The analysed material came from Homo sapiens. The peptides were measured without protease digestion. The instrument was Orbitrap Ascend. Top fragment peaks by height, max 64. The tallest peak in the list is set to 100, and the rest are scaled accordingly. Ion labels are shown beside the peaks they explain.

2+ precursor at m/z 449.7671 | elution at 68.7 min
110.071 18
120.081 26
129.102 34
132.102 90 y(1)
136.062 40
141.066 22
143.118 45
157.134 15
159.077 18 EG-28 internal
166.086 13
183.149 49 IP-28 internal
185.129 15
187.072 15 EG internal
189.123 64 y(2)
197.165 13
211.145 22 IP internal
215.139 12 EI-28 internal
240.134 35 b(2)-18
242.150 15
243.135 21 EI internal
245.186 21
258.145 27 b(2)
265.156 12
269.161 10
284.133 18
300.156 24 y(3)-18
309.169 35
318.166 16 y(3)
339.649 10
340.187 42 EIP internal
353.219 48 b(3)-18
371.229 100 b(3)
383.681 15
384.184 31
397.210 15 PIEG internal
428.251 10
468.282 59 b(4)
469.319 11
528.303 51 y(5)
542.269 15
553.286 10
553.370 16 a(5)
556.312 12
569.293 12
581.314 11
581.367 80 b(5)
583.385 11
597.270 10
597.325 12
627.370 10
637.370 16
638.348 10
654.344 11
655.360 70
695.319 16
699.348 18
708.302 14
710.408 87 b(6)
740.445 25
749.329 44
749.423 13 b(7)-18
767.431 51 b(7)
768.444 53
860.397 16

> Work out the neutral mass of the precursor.
897.520 Da, i.e. (m/z − 1.00728) × 2.

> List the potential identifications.
KEIPIEGL, 99%

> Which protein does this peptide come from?
TP53-regulated inhibitor of apoptosis 1 (TRIAP1, O43715), residues 55 to 62.